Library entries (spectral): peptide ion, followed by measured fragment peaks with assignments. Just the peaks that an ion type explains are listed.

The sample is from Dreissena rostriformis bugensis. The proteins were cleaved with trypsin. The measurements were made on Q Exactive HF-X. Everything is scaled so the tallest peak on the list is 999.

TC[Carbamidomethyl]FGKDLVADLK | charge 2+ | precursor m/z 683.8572
120.081, 999 immonium F
129.102, 896 y1-H2O
130.086, 264 y1-NH3
147.113, 582 y1
234.091, 121 a2
260.197, 384 y2
262.086, 329 b2
446.260, 114 y4
773.439, 147 y7
958.572, 188 y9
1105.633, 219 y10
1107.533, 173 b10
ID confidence: 99%